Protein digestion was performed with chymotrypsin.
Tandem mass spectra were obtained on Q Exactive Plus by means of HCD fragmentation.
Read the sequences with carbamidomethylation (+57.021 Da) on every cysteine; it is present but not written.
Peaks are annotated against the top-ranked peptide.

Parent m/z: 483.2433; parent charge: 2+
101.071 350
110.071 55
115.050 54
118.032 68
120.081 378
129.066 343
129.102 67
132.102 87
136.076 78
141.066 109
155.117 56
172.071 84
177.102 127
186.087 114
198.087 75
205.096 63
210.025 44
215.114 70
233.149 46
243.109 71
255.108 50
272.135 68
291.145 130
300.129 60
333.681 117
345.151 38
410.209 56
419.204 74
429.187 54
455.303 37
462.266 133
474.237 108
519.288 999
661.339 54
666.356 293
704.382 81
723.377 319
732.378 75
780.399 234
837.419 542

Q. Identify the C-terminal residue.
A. It is leucine or isoleucine (L/I).

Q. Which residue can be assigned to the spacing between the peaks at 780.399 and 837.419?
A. Delta = 57.020; match: glycine (G) (residue mass 57.021).

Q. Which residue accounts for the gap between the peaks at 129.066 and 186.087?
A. The match is glycine (G): gap 57.021, residue mass 57.021.

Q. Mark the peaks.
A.
519.288 y5
837.419 y9
120.081 F immonium
101.071 a2
129.066 b2
723.377 y7
666.356 y6
780.399 y8
462.266 y4
177.102 int GF-CO
333.681 y6 2+
186.087 b3
474.237 precursor-H2O 2+
132.102 y1
172.071 int GGG
243.109 b4
215.114 a4
272.135 a5
205.096 int GF
300.129 b5
410.209 y9-H2O 2+
429.187 b6-H2O
115.050 int GG

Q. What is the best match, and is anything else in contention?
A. GAGGGFGSRSL
Confidence: confident, 99%

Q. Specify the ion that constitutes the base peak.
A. At m/z 519.288 the ion is y5, which denotes the last 5 residues (GSRSL), charge 1+.

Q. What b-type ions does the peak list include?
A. b2, b3, b4 and b5.